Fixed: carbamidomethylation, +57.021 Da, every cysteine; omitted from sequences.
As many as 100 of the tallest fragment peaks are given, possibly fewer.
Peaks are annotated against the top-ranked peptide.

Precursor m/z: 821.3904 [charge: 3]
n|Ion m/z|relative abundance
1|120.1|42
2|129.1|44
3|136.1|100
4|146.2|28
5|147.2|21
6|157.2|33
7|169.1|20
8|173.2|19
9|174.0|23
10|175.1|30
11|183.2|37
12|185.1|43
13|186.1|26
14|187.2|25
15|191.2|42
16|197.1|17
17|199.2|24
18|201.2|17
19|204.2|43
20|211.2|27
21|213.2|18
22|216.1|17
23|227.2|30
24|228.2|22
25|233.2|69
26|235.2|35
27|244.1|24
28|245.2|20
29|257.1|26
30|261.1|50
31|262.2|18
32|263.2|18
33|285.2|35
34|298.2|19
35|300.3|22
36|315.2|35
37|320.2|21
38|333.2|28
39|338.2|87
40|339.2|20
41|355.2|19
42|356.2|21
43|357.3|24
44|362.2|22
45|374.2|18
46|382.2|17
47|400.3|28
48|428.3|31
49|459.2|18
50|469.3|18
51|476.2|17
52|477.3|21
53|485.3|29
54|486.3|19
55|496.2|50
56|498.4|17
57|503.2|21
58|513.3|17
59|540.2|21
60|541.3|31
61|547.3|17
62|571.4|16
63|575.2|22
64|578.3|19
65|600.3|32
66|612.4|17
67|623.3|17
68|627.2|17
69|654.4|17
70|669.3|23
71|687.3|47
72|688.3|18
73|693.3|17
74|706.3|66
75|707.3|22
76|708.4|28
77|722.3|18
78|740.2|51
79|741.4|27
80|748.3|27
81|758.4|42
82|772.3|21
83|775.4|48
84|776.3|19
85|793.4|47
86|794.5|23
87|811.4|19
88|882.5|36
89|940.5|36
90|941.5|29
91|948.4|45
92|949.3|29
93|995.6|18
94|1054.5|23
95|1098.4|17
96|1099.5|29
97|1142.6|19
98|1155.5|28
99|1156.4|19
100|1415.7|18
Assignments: 204.2 -> y2 | 333.2 -> y3 | 496.2 -> y4 | 706.3 -> y6 | 793.4 -> y7 | 940.5 -> y8 | 1054.5 -> y9 | 1155.5 -> y10 | 578.3 -> y10 2+ | 1415.7 -> y12 | 708.4 -> y12 2+ | 201.2 -> b2 | 338.2 -> b3 | 485.3 -> b4 | 600.3 -> b5 | 687.3 -> b6 | 758.4 -> b7 | 948.4 -> b8 | 654.4 -> b11 2+ | 129.1 -> y1-H2O | 315.2 -> y3-H2O | 320.2 -> b3-H2O | 669.3 -> b6-H2O | 173.2 -> a2 | 120.1 -> immonium F | 136.1 -> immonium Y | 688.3 -> b6 isotope | 707.3 -> y6 isotope | 794.5 -> y7 isotope | 949.3 -> b8 isotope | 1156.4 -> y10 isotope
Assignment: SIHFDSAW[Trp->Kynurenin]VPYTNFSPIYEGK (prob. 90%)
Error: -3.9 ppm
Share of listed intensity explained: 39%
Cleavages seen: 16 of 20
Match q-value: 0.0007
Source protein: Inducible lysine decarboxylase (cadA, P0A9H4)
Location: 326-346

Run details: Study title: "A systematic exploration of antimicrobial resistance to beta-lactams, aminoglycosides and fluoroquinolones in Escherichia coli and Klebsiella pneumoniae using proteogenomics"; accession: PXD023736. The sample is from Escherichia coli. Enzyme: trypsin. Fragmentation by HCD; spectra measured on Orbitrap Fusion Lumos. Fragment tolerance: 0.5 m/z.